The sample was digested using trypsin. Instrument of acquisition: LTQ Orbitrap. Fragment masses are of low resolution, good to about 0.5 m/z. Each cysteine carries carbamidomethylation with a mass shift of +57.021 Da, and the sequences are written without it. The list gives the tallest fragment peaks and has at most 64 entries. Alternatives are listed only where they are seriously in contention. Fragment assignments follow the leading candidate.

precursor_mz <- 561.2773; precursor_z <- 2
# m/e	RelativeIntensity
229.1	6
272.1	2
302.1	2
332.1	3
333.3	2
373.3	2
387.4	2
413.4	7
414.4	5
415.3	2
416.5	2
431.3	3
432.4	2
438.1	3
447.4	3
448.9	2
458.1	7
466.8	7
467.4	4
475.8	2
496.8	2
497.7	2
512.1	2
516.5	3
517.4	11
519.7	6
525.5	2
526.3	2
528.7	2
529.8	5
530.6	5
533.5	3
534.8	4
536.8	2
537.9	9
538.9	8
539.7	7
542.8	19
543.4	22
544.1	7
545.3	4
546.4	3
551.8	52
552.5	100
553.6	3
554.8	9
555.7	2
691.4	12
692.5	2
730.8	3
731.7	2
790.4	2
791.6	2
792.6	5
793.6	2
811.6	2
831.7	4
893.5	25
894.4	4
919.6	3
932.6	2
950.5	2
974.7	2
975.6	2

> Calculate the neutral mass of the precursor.
The m/z less the proton mass (1.00728), all multiplied by 2, is 1120.540 Da.

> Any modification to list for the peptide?
None.

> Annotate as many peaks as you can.
y6 691.4
y8 +TT 893.5
b2 +VE 229.1
b4 +TT 431.3
b4-H2O 413.4
p-H2O^2+ 552.5
y6 13C 692.5
y8 13C 894.4

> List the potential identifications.
VETTPFDGQK 0.99

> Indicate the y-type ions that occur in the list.
y6 and y8.

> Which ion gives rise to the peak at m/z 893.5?
m/z 893.5 corresponds to y8, i.e. the last 8 residues (TTPFDGQK), charge 1+.

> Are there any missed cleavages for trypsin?
No site was missed.

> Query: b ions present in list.
b2 and b4.